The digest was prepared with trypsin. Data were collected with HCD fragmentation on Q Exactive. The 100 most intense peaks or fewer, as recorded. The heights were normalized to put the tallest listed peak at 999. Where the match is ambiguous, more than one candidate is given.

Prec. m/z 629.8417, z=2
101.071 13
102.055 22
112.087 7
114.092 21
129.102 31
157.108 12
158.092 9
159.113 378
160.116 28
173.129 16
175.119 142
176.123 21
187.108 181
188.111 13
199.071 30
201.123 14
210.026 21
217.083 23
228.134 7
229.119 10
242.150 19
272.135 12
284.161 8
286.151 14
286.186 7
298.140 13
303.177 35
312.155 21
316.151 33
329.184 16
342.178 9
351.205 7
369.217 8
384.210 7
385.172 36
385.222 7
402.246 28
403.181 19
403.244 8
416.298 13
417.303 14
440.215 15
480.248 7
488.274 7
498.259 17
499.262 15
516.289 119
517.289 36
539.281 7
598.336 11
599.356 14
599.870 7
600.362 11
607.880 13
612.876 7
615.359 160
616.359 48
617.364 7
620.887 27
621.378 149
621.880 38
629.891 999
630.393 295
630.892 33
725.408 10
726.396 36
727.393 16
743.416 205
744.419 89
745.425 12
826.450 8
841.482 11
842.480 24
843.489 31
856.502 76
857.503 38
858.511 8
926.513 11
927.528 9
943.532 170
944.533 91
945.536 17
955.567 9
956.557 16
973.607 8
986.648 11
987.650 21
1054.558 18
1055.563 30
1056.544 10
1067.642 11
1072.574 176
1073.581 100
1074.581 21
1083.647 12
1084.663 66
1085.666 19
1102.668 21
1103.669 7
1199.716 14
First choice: SVESLQVNVQR, probability 99%
Formula: C52H91N17O19; Precursor error: +0.9 ppm; Share of listed intensity explained: 55%; Bonds covered: 9 of 10; Order taken from the database: S1-V2
Peak assignments: 159.113 a2, 743.416 y6, 187.108 b2, 1072.574 y9, 943.532 y8, 615.359 y5, 175.119 y1, 516.289 y4, 1073.581 y9 M+1, 944.533 y8 M+1, 744.419 y6 M+1, 856.502 y7, 616.359 y5 M+1, 857.503 y7 M+1, 517.289 y4 M+1, 385.172 b4-H2O, 726.396 y6-NH3, 303.177 y2, 316.151 b3, 199.071 internal-ES-H2O, 160.116 a2 M+1, 402.246 y3, 217.083 internal-ES, 102.055 immonium E, 176.123 y1 M+1, 1074.581 y9 M+2, 242.150 internal-LQ, 403.181 b4, 1054.558 y9-H2O, 498.259 b5-H2O, 945.536 y8 M+2, 329.184 internal-SLQ, 727.393 y6-NH3 M+1, 173.129 internal-SL-CO, 286.151 y2-NH3, 201.123 internal-SL, 188.111 b2 M+1, 298.140 b3-H2O, 101.071 immonium Q, 157.108 y1-H2O, 745.425 y6 M+2, 598.336 y5-NH3, 926.513 y8-NH3, 229.119 internal-VE, 342.178 internal-QVN, 158.092 y1-NH3, 858.511 y7 M+2, 617.364 y5 M+2, 112.087 immonium R-NH3, 385.222 y3-NH3, 228.134 internal-QV